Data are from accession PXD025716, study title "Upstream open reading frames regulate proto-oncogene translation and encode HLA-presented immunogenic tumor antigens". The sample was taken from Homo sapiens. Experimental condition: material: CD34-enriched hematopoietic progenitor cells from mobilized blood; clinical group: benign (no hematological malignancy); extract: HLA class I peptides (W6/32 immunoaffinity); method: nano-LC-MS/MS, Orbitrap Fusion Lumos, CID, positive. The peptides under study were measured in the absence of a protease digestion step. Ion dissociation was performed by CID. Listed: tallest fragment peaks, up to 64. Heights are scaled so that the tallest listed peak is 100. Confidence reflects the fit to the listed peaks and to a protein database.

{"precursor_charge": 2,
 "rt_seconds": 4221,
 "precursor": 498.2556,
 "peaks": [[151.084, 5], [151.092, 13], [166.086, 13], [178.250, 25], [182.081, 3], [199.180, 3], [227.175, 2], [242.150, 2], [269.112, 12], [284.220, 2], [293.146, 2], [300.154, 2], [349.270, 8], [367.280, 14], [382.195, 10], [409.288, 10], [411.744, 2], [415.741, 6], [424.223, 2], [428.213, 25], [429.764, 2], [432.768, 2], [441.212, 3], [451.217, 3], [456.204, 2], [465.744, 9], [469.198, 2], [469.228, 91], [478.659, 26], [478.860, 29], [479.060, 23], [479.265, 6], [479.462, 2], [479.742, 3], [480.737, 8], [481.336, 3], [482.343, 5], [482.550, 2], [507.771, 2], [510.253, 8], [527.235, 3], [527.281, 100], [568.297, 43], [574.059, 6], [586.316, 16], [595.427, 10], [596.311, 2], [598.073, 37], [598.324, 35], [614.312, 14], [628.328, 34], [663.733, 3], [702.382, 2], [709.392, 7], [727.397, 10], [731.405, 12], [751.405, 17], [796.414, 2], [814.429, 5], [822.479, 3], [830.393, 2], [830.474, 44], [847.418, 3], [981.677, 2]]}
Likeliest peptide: GELQVSLSY - very strong
Monoisotopic mass: 994.4971 Da; Error: -0.5 ppm; Matched intensity: 44%; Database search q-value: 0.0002; Observed mass: 994.497 Da; Order not fixed by the main ion series: G1-L3
Labelled peaks: y1 182.081, LQ internal 242.150, y2 269.112, b3 300.154, y3 382.195, b4 428.213, y4-H2O 451.217, y4 469.228, b5-NH3 510.253, b5 527.281, y5 568.297, a6 586.316, b6 614.312, b7-H2O 709.392, b7 727.397, b8-H2O 796.414, b8 814.429